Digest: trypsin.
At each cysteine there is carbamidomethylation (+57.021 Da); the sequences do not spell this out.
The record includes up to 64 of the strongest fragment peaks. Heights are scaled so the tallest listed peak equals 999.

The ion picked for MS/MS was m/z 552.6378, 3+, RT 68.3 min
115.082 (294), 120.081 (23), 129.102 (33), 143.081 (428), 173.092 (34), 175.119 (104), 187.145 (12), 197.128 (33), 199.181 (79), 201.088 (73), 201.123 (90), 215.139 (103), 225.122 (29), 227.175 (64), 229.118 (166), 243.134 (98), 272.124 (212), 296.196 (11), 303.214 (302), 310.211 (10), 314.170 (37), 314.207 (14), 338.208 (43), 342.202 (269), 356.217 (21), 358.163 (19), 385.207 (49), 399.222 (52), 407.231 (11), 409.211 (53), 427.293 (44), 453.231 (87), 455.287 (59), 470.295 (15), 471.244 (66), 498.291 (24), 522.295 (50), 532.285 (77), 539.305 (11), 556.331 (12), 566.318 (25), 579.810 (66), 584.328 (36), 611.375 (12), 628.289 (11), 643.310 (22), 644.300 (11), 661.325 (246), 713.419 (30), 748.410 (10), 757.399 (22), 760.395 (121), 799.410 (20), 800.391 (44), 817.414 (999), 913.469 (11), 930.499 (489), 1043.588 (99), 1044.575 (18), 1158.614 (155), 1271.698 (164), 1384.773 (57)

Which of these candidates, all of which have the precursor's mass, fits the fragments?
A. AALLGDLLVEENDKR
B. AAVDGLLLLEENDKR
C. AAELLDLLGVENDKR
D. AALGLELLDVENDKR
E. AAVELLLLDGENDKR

Best fit: C

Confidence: 0.99
Assigned peaks: 175.119 y_1; 303.214 y_2; 532.285 y_4; 661.325 y_5; 760.395 y_6; 817.414 y_7; 409.211 y_7(2+); 930.499 y_8; 1043.588 y_9; 522.295 y_9(2+); 1158.614 y_10; 579.810 y_10(2+); 1271.698 y_11; 1384.773 y_12; 143.081 b_2; 272.124 b_3; 385.207 b_4; 498.291 b_5; 643.310 y_5-18; 644.300 y_5-17; 799.410 y_7-18; 800.391 y_7-17; 913.469 y_8-17; 748.410 y_13-18(2+); 470.295 a_5; 173.092 internal AE-28; 199.181 internal LL-28; 201.088 internal AE; 201.123 internal LD-28; 215.139 internal EL-28; 225.122 internal EL-18; 227.175 internal LL; 229.118 internal LD; 243.134 internal EL; 314.170 internal AEL; 338.208 internal ELL-18; 342.202 internal LLD; 356.217 internal ELL; 399.222 internal DLLG; 455.287 internal LLDL; 471.244 internal ELLD